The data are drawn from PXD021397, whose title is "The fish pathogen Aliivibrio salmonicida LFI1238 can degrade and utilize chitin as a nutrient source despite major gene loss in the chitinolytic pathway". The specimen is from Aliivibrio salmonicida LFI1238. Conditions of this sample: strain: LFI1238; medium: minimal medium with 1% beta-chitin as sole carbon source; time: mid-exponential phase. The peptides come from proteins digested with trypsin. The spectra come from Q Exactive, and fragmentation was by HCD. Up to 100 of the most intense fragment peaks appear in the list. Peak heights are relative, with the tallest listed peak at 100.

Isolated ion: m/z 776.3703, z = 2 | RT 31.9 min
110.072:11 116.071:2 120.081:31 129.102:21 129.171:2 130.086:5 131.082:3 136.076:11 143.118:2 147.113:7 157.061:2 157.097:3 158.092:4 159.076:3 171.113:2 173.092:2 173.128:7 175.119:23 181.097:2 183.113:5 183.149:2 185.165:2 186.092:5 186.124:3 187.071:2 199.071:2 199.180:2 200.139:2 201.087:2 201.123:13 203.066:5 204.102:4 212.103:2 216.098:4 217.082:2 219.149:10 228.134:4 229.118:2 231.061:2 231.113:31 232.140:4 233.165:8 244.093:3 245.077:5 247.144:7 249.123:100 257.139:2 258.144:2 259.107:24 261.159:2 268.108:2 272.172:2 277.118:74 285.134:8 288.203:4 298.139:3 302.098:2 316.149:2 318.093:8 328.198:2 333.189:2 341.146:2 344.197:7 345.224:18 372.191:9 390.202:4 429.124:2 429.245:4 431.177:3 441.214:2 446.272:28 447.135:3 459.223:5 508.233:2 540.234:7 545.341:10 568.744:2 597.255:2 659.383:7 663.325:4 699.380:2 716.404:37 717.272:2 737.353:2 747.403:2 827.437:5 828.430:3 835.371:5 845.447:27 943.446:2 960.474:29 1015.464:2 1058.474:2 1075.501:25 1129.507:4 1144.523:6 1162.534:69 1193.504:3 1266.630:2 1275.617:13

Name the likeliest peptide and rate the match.
EFISDDEGNVTGLR
Estimated confidence: 0.99

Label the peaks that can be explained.
120.081 -> immonium F, 131.082 -> int. TG-CO, 143.118 -> int. GL-CO, 158.092 -> y1-NH3, 159.076 -> int. TG, 171.113 -> int. GL, 173.128 -> int. IS-CO, 175.119 -> y1, 183.113 -> int. IS-H2O, 187.071 -> int. EG, 201.123 -> int. IS, 203.066 -> int. SD, 217.082 -> int. DE-CO, 231.061 -> int. DD, 233.165 -> int. FI-CO, 245.077 -> int. DE, 249.123 -> a2, 258.144 -> int. VTG, 259.107 -> b2-H2O, 261.159 -> int. FI, 277.118 -> b2, 288.203 -> y2, 298.139 -> int. ISD-H2O, 302.098 -> int. DEG, 316.149 -> int. ISD, 318.093 -> int. SDD, 328.198 -> y3-NH3, 345.224 -> y3, 372.191 -> b3-H2O, 390.202 -> b3, 429.245 -> y4-NH3, 431.177 -> int. ISDD, 446.272 -> y4, 447.135 -> int. SDDE, 459.223 -> b4-H2O, 545.341 -> y5, 659.383 -> y6, 699.380 -> y7-NH3, 716.404 -> y7, 827.437 -> y8-H2O, 845.447 -> y8, 943.446 -> y9-NH3, 960.474 -> y9, 1058.474 -> y10-NH3, 1075.501 -> y10, 1144.523 -> y11-H2O, 1162.534 -> y11, 1275.617 -> y12

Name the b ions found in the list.
b2 and b3.

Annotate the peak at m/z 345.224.
At m/z 345.224 the ion is y3, which denotes the last 3 residues (GLR), charge 1+.